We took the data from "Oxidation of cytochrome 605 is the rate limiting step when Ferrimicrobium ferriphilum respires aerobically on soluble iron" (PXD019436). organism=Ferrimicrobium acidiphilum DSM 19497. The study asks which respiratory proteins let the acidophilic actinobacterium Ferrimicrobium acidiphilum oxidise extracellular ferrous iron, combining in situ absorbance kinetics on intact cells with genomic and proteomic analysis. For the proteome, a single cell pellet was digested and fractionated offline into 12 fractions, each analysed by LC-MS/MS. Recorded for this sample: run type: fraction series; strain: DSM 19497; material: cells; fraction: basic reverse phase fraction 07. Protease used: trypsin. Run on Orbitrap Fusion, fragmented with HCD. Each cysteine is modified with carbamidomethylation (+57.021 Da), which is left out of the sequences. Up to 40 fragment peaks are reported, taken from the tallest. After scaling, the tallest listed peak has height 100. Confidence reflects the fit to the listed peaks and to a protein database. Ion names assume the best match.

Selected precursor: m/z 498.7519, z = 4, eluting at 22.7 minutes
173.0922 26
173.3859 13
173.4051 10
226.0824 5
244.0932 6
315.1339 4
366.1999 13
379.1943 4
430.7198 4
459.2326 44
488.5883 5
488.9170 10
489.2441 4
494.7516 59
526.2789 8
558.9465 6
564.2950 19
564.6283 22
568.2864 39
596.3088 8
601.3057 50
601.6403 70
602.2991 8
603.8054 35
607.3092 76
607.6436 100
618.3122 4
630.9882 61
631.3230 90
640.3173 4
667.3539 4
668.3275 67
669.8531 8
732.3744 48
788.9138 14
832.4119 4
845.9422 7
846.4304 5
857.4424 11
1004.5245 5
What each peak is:
- y6++, 366.1999
- y7++ +E, 430.7198
- y8++ +G, 459.2326
- y9++ +A, 494.7516
- y10++ +F, 568.2864
- y10+++, 379.1943
- y11++ +A, 603.8054
- y12++ +E, 668.3275
- y13++ +K, 732.3744
- y13+++, 488.5883
- y14++ +L, 788.9138
- y14+++, 526.2789
- y15++ +N, 845.9422
- y15+++, 564.2950
- y16+++ +E, 607.3092
- y17+++ +A, 630.9882
- b2 +TA, 173.0922
- b8, 857.4424
- int EN-H2O, 226.0824
- int EN, 244.0932
- int AEN, 315.1339
- y15+++ isotope, 564.6283
- y16+++ isotope, 607.6436
- y17+++ isotope, 631.3230
Top hit: TAENLKEAFAGESQANRR
ID confidence: 99%
Mods: none; Formula: C82H134N28O30; Monoisotopic mass: 1990.9821 Da; Explained intensity: 78%; Bonds covered: 12 of 17; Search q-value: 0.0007; Species: Ferrimicrobium acidiphilum; Neutral mass: 1990.978 Da; Residues whose order the peaks leave open: S13-R18